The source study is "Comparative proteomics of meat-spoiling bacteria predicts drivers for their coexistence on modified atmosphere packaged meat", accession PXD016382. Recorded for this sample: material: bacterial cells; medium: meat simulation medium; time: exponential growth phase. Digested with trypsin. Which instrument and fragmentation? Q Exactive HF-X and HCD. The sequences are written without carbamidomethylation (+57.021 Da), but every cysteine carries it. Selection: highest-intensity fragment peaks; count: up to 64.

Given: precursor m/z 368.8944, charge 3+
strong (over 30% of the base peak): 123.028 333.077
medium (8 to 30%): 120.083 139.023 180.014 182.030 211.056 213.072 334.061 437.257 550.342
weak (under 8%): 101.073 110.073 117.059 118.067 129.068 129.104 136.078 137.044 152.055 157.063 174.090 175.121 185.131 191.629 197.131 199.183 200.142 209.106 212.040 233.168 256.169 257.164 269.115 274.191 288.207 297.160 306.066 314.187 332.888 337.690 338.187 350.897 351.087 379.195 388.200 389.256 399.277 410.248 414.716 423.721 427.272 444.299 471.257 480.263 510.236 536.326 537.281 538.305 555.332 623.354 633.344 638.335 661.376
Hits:
1. KGQIQIYVR 99%
Modifications: none
Theoretical neutral mass: 1103.6451 Da
Precursor error: +14.7 ppm
Share of listed intensity explained: 16%
Bond coverage: 6 of 8
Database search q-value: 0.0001
Peak assignments:
ion	m/z
y3	437.26
y4	550.34
y1	175.12
b4	427.27
imm Y	136.08
b3	314.19
y5-NH3	661.38
imm Q	101.07
y2	274.19
b3-NH3	297.16
a4	399.28
b5	555.33
b4-NH3	410.25
b5-NH3	538.31
y2-NH3	257.16